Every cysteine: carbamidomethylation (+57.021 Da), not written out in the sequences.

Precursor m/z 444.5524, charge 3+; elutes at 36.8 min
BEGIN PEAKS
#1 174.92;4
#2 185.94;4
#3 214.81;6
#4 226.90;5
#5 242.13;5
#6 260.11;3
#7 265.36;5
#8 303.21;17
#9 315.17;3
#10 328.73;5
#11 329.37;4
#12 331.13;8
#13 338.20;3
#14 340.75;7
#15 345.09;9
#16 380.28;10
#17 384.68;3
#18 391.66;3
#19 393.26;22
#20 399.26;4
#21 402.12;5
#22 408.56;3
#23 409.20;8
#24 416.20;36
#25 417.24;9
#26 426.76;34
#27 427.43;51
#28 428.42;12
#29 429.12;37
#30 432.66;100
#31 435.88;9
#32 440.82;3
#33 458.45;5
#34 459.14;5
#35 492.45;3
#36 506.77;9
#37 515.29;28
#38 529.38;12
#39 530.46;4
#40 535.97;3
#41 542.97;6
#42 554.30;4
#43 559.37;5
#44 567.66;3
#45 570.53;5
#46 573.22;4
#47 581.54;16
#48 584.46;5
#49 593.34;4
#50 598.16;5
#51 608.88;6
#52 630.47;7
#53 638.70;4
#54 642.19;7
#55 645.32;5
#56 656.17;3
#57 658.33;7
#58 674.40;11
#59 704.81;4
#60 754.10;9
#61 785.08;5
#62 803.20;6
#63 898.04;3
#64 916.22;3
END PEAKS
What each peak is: 303.21 is y2, 380.28 is y6^2, 393.26 is b7-H2O^2, 416.20 is y3, 417.24 is y3 M+1, 515.29 is b9^2, 529.38 is y4, 530.46 is y4 M+1, 573.22 is b5, 658.33 is y5, 674.40 is b6, 803.20 is b7
Leading candidate: EEDQATEILQR [0.99]
Chemical formula: C54H90N16O23; Theoretical neutral mass: 1330.6365 Da; Error: -0.8 ppm; Explained intensity: 26%; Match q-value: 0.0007; Residues the ladder does not order: E1-A5, Q10-R11

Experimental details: Taxonomy: Mus musculus. Sample details: run type: fraction series; material: testis; extract: phosphopeptides, SCX-IMAC enrichment; fraction: 7. Protease used: trypsin. Spectra were acquired by CID fragmentation; the instrument was LTQ Orbitrap. Fragment m/z values are accurate only to about 0.5.